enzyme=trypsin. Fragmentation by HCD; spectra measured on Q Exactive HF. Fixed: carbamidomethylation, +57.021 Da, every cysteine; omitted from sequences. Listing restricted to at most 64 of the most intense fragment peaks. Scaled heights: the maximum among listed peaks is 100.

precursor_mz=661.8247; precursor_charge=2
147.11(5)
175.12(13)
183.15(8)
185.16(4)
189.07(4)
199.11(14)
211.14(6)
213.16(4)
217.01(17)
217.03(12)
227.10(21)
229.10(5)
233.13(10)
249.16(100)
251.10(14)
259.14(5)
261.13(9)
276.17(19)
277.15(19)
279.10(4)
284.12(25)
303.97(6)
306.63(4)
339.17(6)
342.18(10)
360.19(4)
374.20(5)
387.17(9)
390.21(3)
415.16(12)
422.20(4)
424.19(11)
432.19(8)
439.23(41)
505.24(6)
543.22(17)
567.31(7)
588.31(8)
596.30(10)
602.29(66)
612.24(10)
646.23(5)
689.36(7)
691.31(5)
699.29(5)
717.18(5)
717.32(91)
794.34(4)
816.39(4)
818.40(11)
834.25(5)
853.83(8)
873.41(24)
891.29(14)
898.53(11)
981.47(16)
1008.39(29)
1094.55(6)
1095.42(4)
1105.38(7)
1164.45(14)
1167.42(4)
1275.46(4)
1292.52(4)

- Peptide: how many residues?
  Number of residues: 11.

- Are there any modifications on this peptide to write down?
  The answer is no.

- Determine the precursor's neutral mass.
  1321.635 Da, where the mass equals 2 times (m/z − 1.00728).

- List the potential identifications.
  MPLYETPTGWK (prob. 99%)

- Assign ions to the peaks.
  717.32,b6-H2O
981.47,y8
818.40,y7
596.30,y10^2
342.18,b3
588.31,y5
689.36,y6
1094.55,y9
505.24,b4
147.11,y1
374.20,int. PLY
229.10,b2
390.21,y3

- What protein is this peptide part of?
  Phosphoglucomutase-1 (pgm1, Q7SXW7), residues 349 to 359.

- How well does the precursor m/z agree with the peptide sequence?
  Referenced to the computed m/z of 661.8261, the error is -2.1 ppm.

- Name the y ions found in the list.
  y1, y3, y5, y6, y7, y8, y9 and y10.

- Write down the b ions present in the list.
  b2, b3 and b4.